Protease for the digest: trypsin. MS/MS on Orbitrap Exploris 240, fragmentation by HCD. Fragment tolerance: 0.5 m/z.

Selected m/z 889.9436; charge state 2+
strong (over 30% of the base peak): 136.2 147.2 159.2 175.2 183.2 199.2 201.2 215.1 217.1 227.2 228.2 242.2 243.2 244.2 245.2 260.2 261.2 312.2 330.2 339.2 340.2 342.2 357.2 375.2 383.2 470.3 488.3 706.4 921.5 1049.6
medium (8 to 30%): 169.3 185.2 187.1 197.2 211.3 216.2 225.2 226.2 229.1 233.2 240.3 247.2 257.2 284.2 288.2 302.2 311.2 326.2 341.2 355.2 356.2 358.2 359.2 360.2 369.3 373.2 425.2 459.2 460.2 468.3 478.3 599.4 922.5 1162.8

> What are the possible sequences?
LESASELQNTSMIDLK - 99%

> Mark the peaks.
ion	m/z
y1	147.2
a2	215.1
b2-H2O	225.2
y2-H2O	242.2
b2	243.2
y2	260.2
a3	302.2
b3-H2O	312.2
b3	330.2
a4	373.2
y3	375.2
b4-H2O	383.2
a5	460.2
b5-H2O	470.3
y4	488.3
b6-H2O	599.4
y6	706.4
y8	921.5
y8 isotope	922.5
y9	1049.6
y10	1162.8

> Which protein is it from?
Tudor and KH domain-containing protein homolog (551474, A0A7M7IIE4), residues 490 to 505.

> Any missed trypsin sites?
None.